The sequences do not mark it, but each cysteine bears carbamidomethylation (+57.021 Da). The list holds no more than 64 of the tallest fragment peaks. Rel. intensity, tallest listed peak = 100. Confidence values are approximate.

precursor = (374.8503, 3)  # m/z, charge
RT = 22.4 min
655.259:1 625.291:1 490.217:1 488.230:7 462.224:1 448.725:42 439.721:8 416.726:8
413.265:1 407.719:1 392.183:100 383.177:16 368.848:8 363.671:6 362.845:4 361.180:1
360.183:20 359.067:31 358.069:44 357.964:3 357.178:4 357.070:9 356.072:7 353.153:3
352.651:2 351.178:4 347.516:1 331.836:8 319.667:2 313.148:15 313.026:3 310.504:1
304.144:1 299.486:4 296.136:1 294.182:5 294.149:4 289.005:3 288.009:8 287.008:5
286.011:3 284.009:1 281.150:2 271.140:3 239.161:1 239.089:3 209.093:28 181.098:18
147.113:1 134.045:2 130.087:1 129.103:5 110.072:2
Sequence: EPLGTHGHM[Oxidation]K (confidence 99%)
Elemental formula: C47H75N15O15S
Calculated monoisotopic mass: 1121.5288 Da
Mass error: +0.3 ppm
From protein: Pre-rRNA-processing protein TSR1 homolog (TSR1, Q2NL82)
Neutral mass: 1121.529 Da
Stretches of unproven order: G7-H8
Peak labels:
147.113,y1
294.149,y2
488.230,y4
625.291,y5
313.148,y5(2+)
363.671,y6(2+)
392.183,y7(2+)
448.725,y8(2+)
299.486,y8(3+)
331.836,y9(3+)
129.103,y1-H2O
130.087,y1-NH3
281.150,y5-CH4SO(2+)
360.183,y7-CH4SO(2+)
383.177,y7-H2O(2+)
416.726,y8-CH4SO(2+)
439.721,y8-H2O(2+)
209.093,b2-H2O
368.848,parent-H2O(3+)
296.136,internal GTH
110.072,imm H

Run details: The sample originates from Homo sapiens. Digestion protease: trypsin. Precursors were fragmented using HCD.